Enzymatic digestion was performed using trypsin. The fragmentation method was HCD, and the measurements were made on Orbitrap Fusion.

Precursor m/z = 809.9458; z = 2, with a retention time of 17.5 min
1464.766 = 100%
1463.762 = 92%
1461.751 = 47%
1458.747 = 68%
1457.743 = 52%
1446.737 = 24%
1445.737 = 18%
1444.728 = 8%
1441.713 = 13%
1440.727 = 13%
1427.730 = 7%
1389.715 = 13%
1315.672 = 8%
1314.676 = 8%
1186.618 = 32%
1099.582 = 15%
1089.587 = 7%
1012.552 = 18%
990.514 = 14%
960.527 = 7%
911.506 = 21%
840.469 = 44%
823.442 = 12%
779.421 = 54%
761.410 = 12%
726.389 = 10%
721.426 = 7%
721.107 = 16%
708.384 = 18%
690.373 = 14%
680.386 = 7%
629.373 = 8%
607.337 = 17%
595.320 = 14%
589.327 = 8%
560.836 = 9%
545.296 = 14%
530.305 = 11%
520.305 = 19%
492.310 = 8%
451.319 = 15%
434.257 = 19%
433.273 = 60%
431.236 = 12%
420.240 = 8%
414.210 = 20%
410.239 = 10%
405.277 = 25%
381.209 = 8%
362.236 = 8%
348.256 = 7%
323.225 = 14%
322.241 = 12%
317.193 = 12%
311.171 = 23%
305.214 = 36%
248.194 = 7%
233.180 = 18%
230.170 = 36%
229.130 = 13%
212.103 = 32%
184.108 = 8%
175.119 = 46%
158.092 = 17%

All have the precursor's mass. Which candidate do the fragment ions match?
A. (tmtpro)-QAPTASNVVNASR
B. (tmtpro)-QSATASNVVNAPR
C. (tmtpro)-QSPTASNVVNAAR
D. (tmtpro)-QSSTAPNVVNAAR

Candidate D: (tmtpro)-QSSTAPNVVNAAR. Matched b and y ions stand at 3 for A, 5 for B, 11 for C and 17 for D.

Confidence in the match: 99%
Assignments: 433.27: b1, 779.42: b5, 175.12: y1, 840.47: y8, 305.21: cleaved tag, 1186.62: y12, 212.10: internal PN, 405.28: a1, 311.17: internal PNV, 911.51: y9, 414.21: y4-NH3, 520.31: b2, 708.38: b4, 1012.55: y10, 607.34: b3, 158.09: y1-NH3, 1099.58: y11, 990.51: b7, 595.32: internal PNVVNA, 690.37: b4-H2O, 229.13: y2-NH3, 431.24: y4, 317.19: y3, 823.44: y8-NH3, 761.41: b5-H2O, 530.31: y5, 726.39: y7-NH3, 410.24: internal PNVV, 184.11: internal PN-CO, 589.33: b3-H2O, 492.31: a2, 629.37: y6, 1089.59: b8, 680.39: a4